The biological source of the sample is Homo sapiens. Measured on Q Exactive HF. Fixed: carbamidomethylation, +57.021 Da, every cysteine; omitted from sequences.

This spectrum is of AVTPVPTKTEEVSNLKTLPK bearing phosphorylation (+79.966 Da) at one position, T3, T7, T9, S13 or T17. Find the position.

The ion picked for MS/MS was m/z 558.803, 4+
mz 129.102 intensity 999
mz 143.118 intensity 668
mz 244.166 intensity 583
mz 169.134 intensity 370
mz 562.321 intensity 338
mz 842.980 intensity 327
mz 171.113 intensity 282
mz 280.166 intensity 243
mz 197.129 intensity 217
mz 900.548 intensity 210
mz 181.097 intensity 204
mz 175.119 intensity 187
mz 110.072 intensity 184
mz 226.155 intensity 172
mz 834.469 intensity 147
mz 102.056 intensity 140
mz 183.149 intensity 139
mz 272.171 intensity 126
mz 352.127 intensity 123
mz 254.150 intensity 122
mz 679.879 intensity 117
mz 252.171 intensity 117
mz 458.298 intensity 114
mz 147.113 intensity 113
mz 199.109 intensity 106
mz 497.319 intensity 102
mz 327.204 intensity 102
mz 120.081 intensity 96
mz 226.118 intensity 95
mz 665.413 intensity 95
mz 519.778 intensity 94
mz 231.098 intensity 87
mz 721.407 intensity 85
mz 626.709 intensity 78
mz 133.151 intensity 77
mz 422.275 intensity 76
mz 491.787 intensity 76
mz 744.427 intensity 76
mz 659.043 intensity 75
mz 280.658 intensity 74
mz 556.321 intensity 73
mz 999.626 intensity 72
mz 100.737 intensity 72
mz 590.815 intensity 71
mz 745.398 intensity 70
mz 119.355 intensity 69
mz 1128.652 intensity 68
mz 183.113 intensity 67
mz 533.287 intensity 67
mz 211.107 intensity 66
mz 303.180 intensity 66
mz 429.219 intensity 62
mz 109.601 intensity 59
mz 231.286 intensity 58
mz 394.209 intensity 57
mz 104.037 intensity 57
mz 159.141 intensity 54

The peptide is AVT(ph)PVPTKTEEVSNLKTLPK, with the modification on T3. The ions b(3) at 352.127, y(15)(3+) at 562.321 and y(15)(2+) at 842.980 fit T3 and not T7. What is seen for b(3) at 352.127, y(15)(3+) at 562.321 and y(15)(2+) at 842.980 fits T3 and does not fit T9. On the basis of y(15)(3+) at 562.321, y(15)(2+) at 842.980 and y(8) at 900.548, the site that fits is T3, not S13.

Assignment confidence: 0.95
Fragment annotation: 102.06 -> immonium E | 129.10 -> y(1)-H2O | 143.12 -> a(2) | 147.11 -> y(1) | 171.11 -> b(2) | 226.16 -> y(2)-H2O | 244.17 -> y(2) | 254.15 -> b(3)-H3PO4 | 327.20 -> internal PTK | 352.13 -> b(3) | 458.30 -> y(4) | 556.32 -> y(10)-NH3(2+) | 562.32 -> y(15)(3+) | 679.88 -> y(12)(2+) | 834.47 -> y(15)-NH3(2+) | 842.98 -> y(15)(2+) | 900.55 -> y(8) | 999.63 -> y(9) | 1128.65 -> y(10)